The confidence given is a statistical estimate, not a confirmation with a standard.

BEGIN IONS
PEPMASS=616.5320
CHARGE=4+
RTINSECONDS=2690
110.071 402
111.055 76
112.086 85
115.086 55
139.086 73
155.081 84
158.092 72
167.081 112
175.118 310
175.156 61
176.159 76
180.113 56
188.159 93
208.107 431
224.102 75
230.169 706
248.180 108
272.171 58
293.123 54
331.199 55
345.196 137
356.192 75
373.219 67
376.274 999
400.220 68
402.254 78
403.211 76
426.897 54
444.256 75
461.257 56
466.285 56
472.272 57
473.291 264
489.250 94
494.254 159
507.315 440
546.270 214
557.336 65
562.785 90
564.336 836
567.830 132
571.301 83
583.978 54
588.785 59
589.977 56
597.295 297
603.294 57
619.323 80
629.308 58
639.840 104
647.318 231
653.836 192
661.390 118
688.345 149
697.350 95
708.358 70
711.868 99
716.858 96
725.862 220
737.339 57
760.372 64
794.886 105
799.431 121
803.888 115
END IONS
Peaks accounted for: 376.27 y1 +K[TMT6plex], 507.32 y2 +M, 564.34 y3 +G, 661.39 y4 +P, 331.20 y4 2+, 345.20 b1 +[TMT6plex]-D, 489.25 b3 +GS, 546.27 b4 +G, 647.32 b5 +T, 494.25 b8 2+ +PSR, 562.79 b9 2+ +H, 629.31 b5-H2O, 597.30 b10-H3PO4 2+, 653.84 b11-H3PO4 2+, 697.35 b12-H3PO4 2+, 737.34 b12-H2O 2+, 725.86 b13-H3PO4 2+, 461.26 a3, 619.32 a5, 155.08 internal-PG, 110.07 immonium H, 112.09 immonium R-NH3, 230.17 tag ion
Possible peptides:
1. [TMT6plex]-DGSGTPSRHS[Phospho]LSGSS[Phospho]PGMK[TMT6plex] (leaning)
2. [TMT6plex]-DGSGTPSRHS[Phospho]LSGS[Phospho]SPGMK[TMT6plex] (doubtful)
These differ only in where the modification sits.
Organism: Homo sapiens

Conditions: The sample was taken from Homo sapiens. The sample: material: biliary tract cancer cells; strain: KKU-055; time: 30 min; extract: Fe(III)-IMAC phosphopeptide enrichment. Protease used: trypsin. Instrument for these spectra: Q Exactive.